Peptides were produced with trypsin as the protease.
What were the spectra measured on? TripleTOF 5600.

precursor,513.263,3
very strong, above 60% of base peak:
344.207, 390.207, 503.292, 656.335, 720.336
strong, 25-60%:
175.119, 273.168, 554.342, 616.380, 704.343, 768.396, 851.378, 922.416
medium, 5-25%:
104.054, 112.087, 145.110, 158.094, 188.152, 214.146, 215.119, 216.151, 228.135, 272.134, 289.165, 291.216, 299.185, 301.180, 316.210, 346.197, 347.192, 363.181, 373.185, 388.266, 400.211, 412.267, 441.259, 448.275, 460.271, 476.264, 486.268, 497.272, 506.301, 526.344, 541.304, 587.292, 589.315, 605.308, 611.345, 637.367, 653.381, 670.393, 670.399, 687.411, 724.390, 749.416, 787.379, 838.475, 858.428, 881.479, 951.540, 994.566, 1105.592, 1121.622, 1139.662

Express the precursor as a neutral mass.
The value is 1536.767 Da, the product of (m/z − 1.00728) and 3.

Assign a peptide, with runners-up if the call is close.
(itraq4)-AM(ox)LEDMAILTGGR - 0.90; or (itraq4)-AMLEDM(ox)AILTGGR - 0.10
The peaks do not settle the modification site.

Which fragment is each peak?
104.054 is imm M; 112.087 is imm R-NH3; 145.110 is tag ion; 158.094 is y1-NH3+; 175.119 is y1+; 188.152 is a1+; 272.134 is y3-NH3+; 289.165 is y3+; 299.185 is b2-CH4SO+; 344.207 is y7++; 363.181 is b2+; 373.185 is y4-NH3+; 390.207 is y4+; 412.267 is b3-CH4SO+; 448.275 is a3+; 476.264 is b3+; 486.268 is y5-NH3+; 503.292 is y5+; 587.292 is b4-H2O+; 605.308 is b4+; 616.380 is y6+; 656.335 is b5-CH4SO+; 670.393 is y7-NH3+; 687.411 is y7+; 720.336 is b5+; 787.379 is b6-CH4SO+; 851.378 is b6+; 922.416 is b7+

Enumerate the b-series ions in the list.
b2, b3, b4, b5, b6 and b7.

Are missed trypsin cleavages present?
Zero missed sites.